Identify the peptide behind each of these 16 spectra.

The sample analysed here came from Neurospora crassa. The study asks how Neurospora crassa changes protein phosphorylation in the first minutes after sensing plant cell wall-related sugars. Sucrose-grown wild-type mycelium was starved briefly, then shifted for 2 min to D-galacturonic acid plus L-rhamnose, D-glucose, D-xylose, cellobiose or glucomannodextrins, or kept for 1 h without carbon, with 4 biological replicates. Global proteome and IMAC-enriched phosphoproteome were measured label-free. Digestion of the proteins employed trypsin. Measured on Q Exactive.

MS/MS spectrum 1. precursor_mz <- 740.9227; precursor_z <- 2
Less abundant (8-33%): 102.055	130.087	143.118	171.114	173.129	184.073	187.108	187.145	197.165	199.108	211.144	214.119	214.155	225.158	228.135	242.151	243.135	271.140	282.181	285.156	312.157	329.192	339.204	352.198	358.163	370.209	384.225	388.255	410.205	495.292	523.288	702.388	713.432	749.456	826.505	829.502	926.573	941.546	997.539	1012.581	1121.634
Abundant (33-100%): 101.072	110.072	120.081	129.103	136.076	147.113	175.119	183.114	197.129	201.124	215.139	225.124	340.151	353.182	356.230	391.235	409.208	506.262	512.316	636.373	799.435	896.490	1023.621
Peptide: QLQVADIVIATPGR
Confidence in the match: good
PTMs: none; Molecular formula: C65H113N19O20; Bonds covered: 8 of 13; Taxon: Neurospora crassa
Peak identities:
- 175.119: y1
- 329.192: y3
- 713.432: y7
- 826.505: y8
- 941.546: y9
- 1012.581: y10
- 242.151: b2
- 370.209: b3
- 225.124: b2-NH3
- 352.198: b3-H2O
- 353.182: b3-NH3
- 523.288: b5-NH3
- 101.072: a1
- 214.155: a2
Another precursor seems to contribute: GLGGVVTPPPVDPFK [z=2] - y1 147.113, b2 171.114, b3 228.135, b4 285.156, b5 384.225, y3 391.235, y4 506.262, y6 702.388, y7 799.435, y8 896.490, y9 997.539

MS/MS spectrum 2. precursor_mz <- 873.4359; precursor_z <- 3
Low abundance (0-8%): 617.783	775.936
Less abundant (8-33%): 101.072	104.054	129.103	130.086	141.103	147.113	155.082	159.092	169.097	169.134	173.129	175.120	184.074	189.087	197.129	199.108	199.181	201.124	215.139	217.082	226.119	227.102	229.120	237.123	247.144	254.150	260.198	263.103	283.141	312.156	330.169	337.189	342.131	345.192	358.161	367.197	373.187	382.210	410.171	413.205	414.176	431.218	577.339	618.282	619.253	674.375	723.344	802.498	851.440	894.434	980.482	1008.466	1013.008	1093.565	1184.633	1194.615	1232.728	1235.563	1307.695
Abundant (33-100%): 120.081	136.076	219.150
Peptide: TDITYPAGFMDVITIEKTGENFR
Confidence in the match: firm
PTMs: none; Molecular formula: C117H180N28O38S; Bonds covered: 12 of 22; Taxon: Neurospora crassa
Peak identities:
- 175.120: y1
- 283.141: y4²⁺
- 723.344: y6
- 851.440: y7
- 980.482: y8
- 1093.565: y9
- 1194.615: y10
- 1307.695: y11
- 1013.008: y18²⁺
- 217.082: b2
- 330.169: b3
- 431.218: b4
- 312.156: b3-H2O
- 413.205: b4-H2O
- 189.087: a2
- 226.119: int PAG
- 373.187: int PAGF
- 619.253: int PAGFMD
- 104.054: immonium M
- 120.081: immonium F
- 136.076: immonium Y

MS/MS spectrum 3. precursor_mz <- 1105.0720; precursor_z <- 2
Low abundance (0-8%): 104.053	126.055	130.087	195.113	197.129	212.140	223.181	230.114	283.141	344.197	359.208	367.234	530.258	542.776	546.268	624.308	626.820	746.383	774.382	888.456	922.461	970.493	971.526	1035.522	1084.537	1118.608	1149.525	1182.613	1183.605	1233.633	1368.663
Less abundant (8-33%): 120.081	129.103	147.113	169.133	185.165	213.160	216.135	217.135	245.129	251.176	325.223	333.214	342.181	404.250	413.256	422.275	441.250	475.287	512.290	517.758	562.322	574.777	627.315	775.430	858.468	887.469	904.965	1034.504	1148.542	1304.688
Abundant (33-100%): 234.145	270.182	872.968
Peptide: VLGMPPFVADFLM[Oxidation]GGVSAAVSK
Confidence in the match: firm
PTMs: oxidation on M13; Molecular formula: C101H161N23O28S2; Bonds covered: 12 of 21; Taxon: Neurospora crassa
Peak identities:
- 147.113: y1
- 234.145: y2
- 333.214: y3
- 404.250: y4
- 475.287: y5
- 562.322: y6
- 775.430: y9
- 922.461: y10
- 1182.613: y12
- 904.965: y18²⁺
- 970.493: y19²⁺
- 213.160: b2
- 270.182: b3
- 129.103: y1-H2O
- 130.087: y1-NH3
- 216.135: y2-H2O
- 858.468: y10-CH4SO
- 1304.688: y14-CH4SO
- 872.968: y18-CH4SO²⁺
- 185.165: a2
- 195.113: int PP
- 217.135: int PF-CO
- 230.114: int SAA
- 245.129: int PF
- 342.181: int PPF
- 344.197: int PFV
- 441.250: int PPFV
- 512.290: int PPFVA
- 530.258: int PFVAD
- 627.315: int PPFVAD
- 104.053: immonium M
- 120.081: immonium F

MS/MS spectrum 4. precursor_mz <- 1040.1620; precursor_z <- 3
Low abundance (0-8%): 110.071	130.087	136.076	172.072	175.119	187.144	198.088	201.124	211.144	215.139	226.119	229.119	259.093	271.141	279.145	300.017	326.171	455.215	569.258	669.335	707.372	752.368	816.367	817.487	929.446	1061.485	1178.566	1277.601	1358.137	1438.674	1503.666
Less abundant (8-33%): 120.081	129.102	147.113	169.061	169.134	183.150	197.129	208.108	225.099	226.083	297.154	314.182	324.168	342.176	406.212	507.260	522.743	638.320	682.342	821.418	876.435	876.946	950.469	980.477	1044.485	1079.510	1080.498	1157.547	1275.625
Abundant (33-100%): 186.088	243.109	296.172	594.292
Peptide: ANGVPLFSSHM[Oxidation]IDLSEEPVEENISTC[Carbamidomethyl]VK
Confidence in the match: firm
PTMs: oxidation on M11 and carbamidomethylation on C26; Molecular formula: C133H212N34O48S2; Bonds covered: 14 of 27; Taxon: Neurospora crassa
Peak identities:
- 147.113: y1
- 406.212: y3
- 507.260: y4
- 594.292: y5
- 707.372: y6
- 821.418: y7
- 950.469: y8
- 1079.510: y9
- 1178.566: y10
- 1275.625: y11
- 638.320: y11²⁺
- 1438.674: y25²⁺
- 186.088: b2
- 243.109: b3
- 342.176: b4
- 1157.547: b11
- 129.102: y1-H2O
- 130.087: y1-NH3
- 1061.485: y9-H2O
- 169.061: b2-NH3
- 225.099: b3-H2O
- 226.083: b3-NH3
- 324.168: b4-H2O
- 314.182: a4
- 169.134: int VP-CO
- 172.072: int NG
- 183.150: int PL-CO
- 197.129: int VP
- 201.124: int LS
- 211.144: int PL
- 229.119: int ID
- 259.093: int EE
- 271.141: int NGV
- 326.171: int EPV
- 455.215: int EEPV
- 569.258: int PVEEN
- 669.335: int PLFSSH
- 682.342: int PVEENI
- 110.071: immonium H
- 120.081: immonium F

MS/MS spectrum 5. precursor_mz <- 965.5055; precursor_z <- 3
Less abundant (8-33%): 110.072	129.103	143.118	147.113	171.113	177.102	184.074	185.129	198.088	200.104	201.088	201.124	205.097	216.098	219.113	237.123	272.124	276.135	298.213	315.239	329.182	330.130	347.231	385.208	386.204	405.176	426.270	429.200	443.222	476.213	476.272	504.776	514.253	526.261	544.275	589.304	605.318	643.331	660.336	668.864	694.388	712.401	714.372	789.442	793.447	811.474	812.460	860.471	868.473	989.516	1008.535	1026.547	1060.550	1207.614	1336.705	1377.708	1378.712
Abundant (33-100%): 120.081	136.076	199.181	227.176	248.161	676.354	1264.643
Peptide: LLAQGGTAVGTGINTYIGFAEAIAEEVTK
Confidence in the match: firm
PTMs: none; Molecular formula: C129H208N32O43; Bonds covered: 20 of 28; Taxon: Neurospora crassa
Peak identities:
- 147.113: y1
- 248.161: y2
- 347.231: y3
- 476.272: y4
- 605.318: y5
- 676.354: y6
- 789.442: y7
- 860.471: y8
- 989.516: y9
- 1060.550: y10
- 1207.614: y11
- 1264.643: y12
- 1377.708: y13
- 227.176: b2
- 298.213: b3
- 426.270: b4
- 712.401: b8
- 811.474: b9
- 868.473: b10
- 1026.547: b12
- 129.103: y1-H2O
- 694.388: b8-H2O
- 793.447: b9-H2O
- 1008.535: b12-H2O
- 1336.705: b15-H2O
- 199.181: a2
- 143.118: int AV-CO
- 171.113: int AV
- 177.102: int GF-CO
- 185.129: int LA
- 198.088: int NT-H2O
- 200.104: int AQ
- 201.088: int AE
- 201.124: int VT
- 205.097: int GF
- 216.098: int NT
- 219.113: int FA
- 272.124: int AEA
- 276.135: int GFA
- 329.182: int INT
- 330.130: int AEE
- 385.208: int AEAI
- 386.204: int TGIN
- 405.176: int GFAE
- 429.200: int AEEV
- 120.081: immonium F
- 136.076: immonium Y
- 1378.712: y13 M+1

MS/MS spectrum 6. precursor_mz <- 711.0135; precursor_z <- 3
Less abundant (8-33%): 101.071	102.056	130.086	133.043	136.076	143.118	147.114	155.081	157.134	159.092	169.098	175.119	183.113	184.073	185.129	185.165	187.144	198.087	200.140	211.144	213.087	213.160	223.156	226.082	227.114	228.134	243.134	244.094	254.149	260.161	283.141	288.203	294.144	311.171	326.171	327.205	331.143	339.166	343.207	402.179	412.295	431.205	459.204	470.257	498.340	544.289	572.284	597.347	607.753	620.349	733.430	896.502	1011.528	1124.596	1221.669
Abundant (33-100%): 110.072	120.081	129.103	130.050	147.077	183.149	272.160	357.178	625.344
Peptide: IGC[Carbamidomethyl]AGIC[Carbamidomethyl]NGGGGASAIVIENLQ
Confidence in the match: good
PTMs: carbamidomethylation on C3 and carbamidomethylation on C7; Molecular formula: C87H147N27O31S2; Bonds covered: 6 of 21; Taxon: Neurospora crassa
Peak identities:
- 147.077: y1
- 260.161: y2
- 331.143: b3
- 402.179: b4
- 459.204: b5
- 572.284: b6
- 130.050: y1-NH3
- 243.134: y2-NH3
- 357.178: y3-NH3
- 143.118: a2
- 431.205: a5
- 544.289: a6
- 254.149: int SAI-H2O
- 272.160: int SAI
- 101.071: immonium Q
- 102.056: immonium E
- 133.043: immonium C(cam)

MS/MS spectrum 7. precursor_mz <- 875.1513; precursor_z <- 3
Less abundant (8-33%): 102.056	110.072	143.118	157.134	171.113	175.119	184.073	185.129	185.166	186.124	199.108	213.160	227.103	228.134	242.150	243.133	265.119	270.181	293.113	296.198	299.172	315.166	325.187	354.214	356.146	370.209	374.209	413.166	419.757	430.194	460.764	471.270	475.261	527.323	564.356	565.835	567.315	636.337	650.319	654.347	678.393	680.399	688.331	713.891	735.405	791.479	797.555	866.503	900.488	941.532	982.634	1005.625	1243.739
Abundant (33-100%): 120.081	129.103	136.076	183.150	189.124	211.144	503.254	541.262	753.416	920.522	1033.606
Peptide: KGPAPLNLEIPLYEFPEEGKLVIG
Confidence in the match: good
PTMs: none; Molecular formula: C124H195N27O35; Bonds covered: 11 of 23; Taxon: Neurospora crassa
Peak identities:
- 189.124: y2
- 941.532: y9
- 471.270: y9²⁺
- 186.124: b2
- 354.214: b4
- 564.356: b6
- 678.393: b7
- 791.479: b8
- 920.522: b9
- 460.764: b9²⁺
- 1033.606: b10
- 565.835: b11²⁺
- 1243.739: b12
- 171.113: y2-H2O
- 270.181: y3-H2O
- 315.166: int EGK
- 325.187: int PLN
- 356.146: int PEE
- 374.209: int PLY
- 413.166: int PEEG
- 503.254: int PLYE
- 541.262: int PEEGK
- 567.315: int PLNLE
- 650.319: int PLYEF
- 654.347: int PEEGKL
- 680.399: int PLNLEI
- 102.056: immonium E
- 120.081: immonium F
- 136.076: immonium Y

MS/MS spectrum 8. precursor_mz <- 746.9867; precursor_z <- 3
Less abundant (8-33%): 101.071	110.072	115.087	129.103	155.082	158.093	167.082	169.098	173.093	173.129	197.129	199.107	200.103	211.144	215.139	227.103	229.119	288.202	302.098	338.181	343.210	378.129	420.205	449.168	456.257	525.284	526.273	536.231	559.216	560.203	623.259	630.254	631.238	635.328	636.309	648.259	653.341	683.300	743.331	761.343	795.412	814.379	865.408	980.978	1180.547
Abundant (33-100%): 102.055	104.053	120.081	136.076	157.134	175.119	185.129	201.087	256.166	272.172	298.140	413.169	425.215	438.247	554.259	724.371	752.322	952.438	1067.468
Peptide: QAFDDAIAELDSLS[Phospho]EESYR
Confidence in the match: firm
PTMs: phosphorylation on S14; Molecular formula: C92H140N23O40P; Bonds covered: 8 of 18; Taxon: Neurospora crassa
Peak identities:
- 175.119: y1
- 338.181: y2
- 425.215: y3
- 554.259: y4
- 683.300: y5
- 200.103: b2
- 648.259: b6
- 761.343: b7
- 158.093: y1-NH3
- 752.322: y6-H3PO4
- 865.408: y7-H3PO4
- 952.438: y8-H3PO4
- 1067.468: y9-H3PO4
- 1180.547: y10-H3PO4
- 559.216: b5-H2O
- 560.203: b5-NH3
- 630.254: b6-H2O
- 631.238: b6-NH3
- 743.331: b7-H2O
- 814.379: b8-H2O
- 101.071: a1
- 157.134: int AI-CO
- 173.093: int AE-CO
- 185.129: int AI
- 201.087: int AE
- 229.119: int LD
- 256.166: int AIA
- 302.098: int DDA
- 378.129: int FDD
- 449.168: int AFDD
- 102.055: immonium E
- 120.081: immonium F
- 136.076: immonium Y

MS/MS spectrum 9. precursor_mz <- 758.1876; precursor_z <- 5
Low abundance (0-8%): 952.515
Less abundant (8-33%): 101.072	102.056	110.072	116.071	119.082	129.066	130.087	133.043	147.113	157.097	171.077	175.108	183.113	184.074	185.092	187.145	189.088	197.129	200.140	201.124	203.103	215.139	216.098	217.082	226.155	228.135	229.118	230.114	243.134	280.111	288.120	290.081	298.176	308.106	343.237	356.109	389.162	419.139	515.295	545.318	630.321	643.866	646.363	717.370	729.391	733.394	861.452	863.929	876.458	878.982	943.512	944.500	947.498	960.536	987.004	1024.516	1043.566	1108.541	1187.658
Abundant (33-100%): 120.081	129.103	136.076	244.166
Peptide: KVMSVTSQYTQVEC[Carbamidomethyl]FLEEDLLVNITHHELVPK
Confidence in the match: good
PTMs: carbamidomethylation on C14; Molecular formula: C168H268N42O53S2; Bonds covered: 13 of 31; Taxon: Neurospora crassa
Peak identities:
- 147.113: y1
- 244.166: y2
- 343.237: y3
- 960.536: y8
- 1187.658: y10
- 643.866: y11²⁺
- 878.982: y15²⁺
- 943.512: y16²⁺
- 545.318: b5
- 646.363: b6
- 733.394: b7
- 861.452: b8
- 1024.516: b9
- 129.103: y1-H2O
- 130.087: y1-NH3
- 226.155: y2-H2O
- 1108.541: b10-NH3
- 171.077: int TS-H2O
- 183.113: int VT-H2O
- 187.145: int IT-CO
- 189.088: int TS
- 197.129: int VP
- 200.140: int QV-CO
- 201.124: int VT
- 215.139: int IT
- 216.098: int SQ
- 228.135: int QV
- 229.118: int VE
- 230.114: int TQ
- 243.134: int LE
- 280.111: int C[Carbamidomethyl]F-CO
- 290.081: int EC[Carbamidomethyl]
- 308.106: int C[Carbamidomethyl]F
- 101.072: immonium Q
- 102.056: immonium E
- 110.072: immonium H
- 120.081: immonium F
- 133.043: immonium C(cam)
- 136.076: immonium Y

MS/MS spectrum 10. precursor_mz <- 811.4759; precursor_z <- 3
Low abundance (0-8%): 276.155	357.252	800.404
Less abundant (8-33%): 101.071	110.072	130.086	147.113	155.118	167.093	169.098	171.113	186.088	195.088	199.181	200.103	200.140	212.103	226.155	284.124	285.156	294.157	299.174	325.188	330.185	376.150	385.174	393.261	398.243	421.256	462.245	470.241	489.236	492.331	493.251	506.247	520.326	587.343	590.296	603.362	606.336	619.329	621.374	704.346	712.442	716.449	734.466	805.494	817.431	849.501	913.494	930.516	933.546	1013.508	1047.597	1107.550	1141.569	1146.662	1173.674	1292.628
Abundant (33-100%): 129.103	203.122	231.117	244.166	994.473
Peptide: LLGHVTIAQGGVLPNIHQNLLPK
Confidence in the match: firm
PTMs: none; Molecular formula: C111H186N32O29; Bonds covered: 14 of 22; Taxon: Neurospora crassa
Peak identities:
- 147.113: y1
- 244.166: y2
- 357.252: y3
- 712.442: y6
- 849.501: y7
- 1173.674: y10
- 587.343: y10²⁺
- 421.256: b4
- 520.326: b5
- 621.374: b6
- 734.466: b7
- 805.494: b8
- 933.546: b9
- 1047.597: b11
- 1146.662: b12
- 129.103: y1-H2O
- 130.086: y1-NH3
- 226.155: y2-H2O
- 603.362: b6-H2O
- 716.449: b7-H2O
- 199.181: a2
- 393.261: a4
- 492.331: a5
- 294.157: int GHV
- 325.188: int LPN
- 462.245: int PNIH
- 493.251: int NIHQ
- 704.346: int PNIHQN
- 101.071: immonium Q
- 110.072: immonium H

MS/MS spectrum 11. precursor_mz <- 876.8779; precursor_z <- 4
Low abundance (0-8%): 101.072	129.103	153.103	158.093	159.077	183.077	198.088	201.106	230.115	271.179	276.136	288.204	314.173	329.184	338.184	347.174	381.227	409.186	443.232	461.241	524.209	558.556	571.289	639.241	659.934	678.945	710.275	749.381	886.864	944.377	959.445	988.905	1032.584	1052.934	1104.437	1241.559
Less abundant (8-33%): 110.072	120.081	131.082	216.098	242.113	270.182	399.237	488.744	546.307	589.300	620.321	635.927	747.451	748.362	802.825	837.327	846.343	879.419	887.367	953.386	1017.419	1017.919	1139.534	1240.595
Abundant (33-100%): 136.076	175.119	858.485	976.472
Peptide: [Acetyl]-SAAHDDAQHEHTFDSVDAGASATYPM[Oxidation]QC[Carbamidomethyl]SALR
Confidence in the match: good
PTMs: acetylation on the N-terminus, oxidation on M26 and carbamidomethylation on C28; Molecular formula: C144H214N44O55S2; Bonds covered: 13 of 31; Taxon: Neurospora crassa
Peak identities:
- 175.119: y1
- 288.204: y2
- 409.186: b4
- 524.209: b5
- 639.241: b6
- 710.275: b7
- 1104.437: b10
- 802.825: b14²⁺
- 846.343: b15²⁺
- 953.386: b17²⁺
- 635.927: b17³⁺
- 988.905: b18²⁺
- 1017.419: b19²⁺
- 1052.934: b20²⁺
- 158.093: y1-NH3
- 271.179: y2-NH3
- 183.077: b2-H2O
- 837.327: b15-H2O²⁺
- 886.864: b16-H2O²⁺
- 887.367: b16-NH3²⁺
- 944.377: b17-H2O²⁺
- 198.088: int GAS-H2O
- 216.098: int GAS
- 230.115: int ASA
- 101.072: immonium Q
- 110.072: immonium H
- 120.081: immonium F
- 136.076: immonium Y
- 1017.919: b19²⁺ M+1

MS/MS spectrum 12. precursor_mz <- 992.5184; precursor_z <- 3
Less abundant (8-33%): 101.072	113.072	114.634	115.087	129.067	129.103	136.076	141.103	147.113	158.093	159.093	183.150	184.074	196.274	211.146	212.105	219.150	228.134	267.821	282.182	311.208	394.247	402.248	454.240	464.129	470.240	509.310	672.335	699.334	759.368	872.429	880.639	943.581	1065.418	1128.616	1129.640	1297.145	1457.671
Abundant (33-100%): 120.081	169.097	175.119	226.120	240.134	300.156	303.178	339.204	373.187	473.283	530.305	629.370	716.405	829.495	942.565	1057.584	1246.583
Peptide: GMPLASEM[Oxidation]LDTISPQFLADLLSVGAVGAR
Confidence in the match: good
PTMs: oxidation on M8; Molecular formula: C130H215N33O42S2; Bonds covered: 12 of 28; Taxon: Neurospora crassa
Peak identities:
- 175.119: y1
- 303.178: y3
- 402.248: y4
- 473.283: y5
- 530.305: y6
- 629.370: y7
- 716.405: y8
- 829.495: y9
- 942.565: y10
- 1057.584: y11
- 1128.616: y12
- 470.240: b5
- 158.093: y1-NH3
- 129.067: int GA
- 183.150: int PL-CO
- 211.146: int PL
- 226.120: int PQ
- 228.134: int VGA
- 282.182: int PLA
- 300.156: int LAD
- 373.187: int PQF
- 672.335: int PQFLAD
- 101.072: immonium Q
- 120.081: immonium F

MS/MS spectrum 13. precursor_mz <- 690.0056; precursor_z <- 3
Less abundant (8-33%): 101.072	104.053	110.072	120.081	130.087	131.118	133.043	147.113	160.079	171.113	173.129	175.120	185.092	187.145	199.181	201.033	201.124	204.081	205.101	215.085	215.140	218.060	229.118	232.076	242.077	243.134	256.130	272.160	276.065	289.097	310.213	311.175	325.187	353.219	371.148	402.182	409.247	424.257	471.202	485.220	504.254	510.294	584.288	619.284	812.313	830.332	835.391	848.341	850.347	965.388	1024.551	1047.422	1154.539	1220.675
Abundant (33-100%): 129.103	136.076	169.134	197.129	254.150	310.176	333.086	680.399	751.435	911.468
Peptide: GC[Carbamidomethyl]DLETTAPVLC[Carbamidomethyl]AGITVYK
Confidence in the match: firm
PTMs: carbamidomethylation on C2 and carbamidomethylation on C12; Molecular formula: C89H146N22O30S2; Bonds covered: 11 of 18; Taxon: Neurospora crassa
Peak identities:
- 147.113: y1
- 310.176: y2
- 409.247: y3
- 510.294: y4
- 680.399: y6
- 751.435: y7
- 911.468: y8
- 1024.551: y9
- 1220.675: y11
- 218.060: b2
- 333.086: b3
- 848.341: b8
- 129.103: y1-H2O
- 130.087: y1-NH3
- 830.332: b8-H2O
- 254.150: int GIT-H2O
- 272.160: int GIT
- 289.097: int C[Carbamidomethyl]AG
- 310.213: int PVL
- 402.182: int LC[Carbamidomethyl]AG
- 133.043: immonium C(cam)
- 136.076: immonium Y

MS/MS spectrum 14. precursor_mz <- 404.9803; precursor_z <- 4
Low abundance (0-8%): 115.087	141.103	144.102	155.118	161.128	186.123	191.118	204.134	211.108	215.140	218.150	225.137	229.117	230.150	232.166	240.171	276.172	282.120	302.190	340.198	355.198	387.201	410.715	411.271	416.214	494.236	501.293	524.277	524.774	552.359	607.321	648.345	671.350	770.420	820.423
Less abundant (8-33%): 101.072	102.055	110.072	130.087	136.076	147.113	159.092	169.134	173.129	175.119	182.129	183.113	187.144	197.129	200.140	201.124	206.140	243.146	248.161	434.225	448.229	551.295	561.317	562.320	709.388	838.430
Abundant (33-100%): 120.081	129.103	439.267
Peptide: GGKPVIQVEFKGETK
Confidence in the match: firm
PTMs: none; Molecular formula: C73H121N19O22; Bonds covered: 9 of 14; Taxon: Neurospora crassa
Peak identities:
- 147.113: y1
- 248.161: y2
- 434.225: y4
- 562.320: y5
- 709.388: y6
- 355.198: y6²⁺
- 838.430: y7
- 243.146: b3
- 340.198: b4
- 439.267: b5
- 129.103: y1-H2O
- 130.087: y1-NH3
- 230.150: y2-H2O
- 416.214: y4-H2O
- 820.423: y7-H2O
- 410.715: y7-H2O²⁺
- 524.277: y9-H2O²⁺
- 524.774: y9-NH3²⁺
- 225.137: b3-H2O
- 411.271: a5
- 101.072: immonium Q
- 102.055: immonium E
- 120.081: immonium F

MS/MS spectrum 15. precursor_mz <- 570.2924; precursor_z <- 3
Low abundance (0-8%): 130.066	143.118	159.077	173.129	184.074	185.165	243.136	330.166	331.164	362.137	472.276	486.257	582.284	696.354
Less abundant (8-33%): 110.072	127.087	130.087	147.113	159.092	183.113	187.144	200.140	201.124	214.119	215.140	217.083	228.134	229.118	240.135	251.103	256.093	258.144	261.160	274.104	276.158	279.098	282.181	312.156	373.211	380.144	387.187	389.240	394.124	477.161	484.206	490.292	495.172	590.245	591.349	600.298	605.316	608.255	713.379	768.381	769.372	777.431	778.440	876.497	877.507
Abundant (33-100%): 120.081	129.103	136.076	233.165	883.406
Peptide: VNIDTGLIDYDTLEK
Confidence in the match: firm
PTMs: none; Molecular formula: C75H121N17O28; Bonds covered: 10 of 14; Taxon: Neurospora crassa
Peak identities:
- 147.113: y1
- 276.158: y2
- 389.240: y3
- 490.292: y4
- 605.316: y5
- 768.381: y6
- 883.406: y7
- 214.119: b2
- 600.298: b6
- 713.379: b7
- 129.103: y1-H2O
- 130.087: y1-NH3
- 258.144: y2-H2O
- 130.066: y2-NH3²⁺
- 472.276: y4-H2O
- 582.284: b6-H2O
- 696.354: b7-NH3
- 256.093: int DTG-H2O
- 274.104: int DTG
- 312.156: int IDT-H2O
- 330.166: int IDT
- 362.137: int YDT-H2O
- 380.144: int YDT
- 387.187: int IDTG
- 394.124: int DYD
- 495.172: int DYDT
- 136.076: immonium Y

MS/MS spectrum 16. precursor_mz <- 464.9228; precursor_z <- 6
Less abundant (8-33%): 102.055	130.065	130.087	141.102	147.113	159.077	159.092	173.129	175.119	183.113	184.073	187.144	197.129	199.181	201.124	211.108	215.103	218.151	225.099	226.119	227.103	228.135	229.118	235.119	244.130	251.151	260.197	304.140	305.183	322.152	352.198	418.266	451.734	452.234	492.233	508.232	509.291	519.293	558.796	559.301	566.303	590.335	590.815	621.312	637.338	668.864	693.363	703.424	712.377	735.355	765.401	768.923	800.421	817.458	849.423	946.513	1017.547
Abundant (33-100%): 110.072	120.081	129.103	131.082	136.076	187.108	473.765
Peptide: LSAPSHWLLDKLSGVYAPRPSAGPHK
Confidence in the match: good
PTMs: none; Molecular formula: C128H198N36O34; Bonds covered: 10 of 25; Taxon: Neurospora crassa
Peak identities:
- 147.113: y1
- 509.291: y5
- 693.363: y7
- 946.513: y9
- 473.765: y9²⁺
- 1017.547: y10
- 590.815: y11²⁺
- 668.864: y13²⁺
- 712.377: y14²⁺
- 768.923: y15²⁺
- 201.124: b2
- 129.103: y1-H2O
- 130.087: y1-NH3
- 183.113: b2-H2O
- 173.129: a2
- 226.119: int AGP
- 244.130: int SGV
- 304.140: int PSH-H2O
- 322.152: int PSH
- 508.232: int PSHW
- 566.303: int PRPSAG
- 621.312: int PSHWL
- 110.072: immonium H
- 136.076: immonium Y
- 159.092: immonium W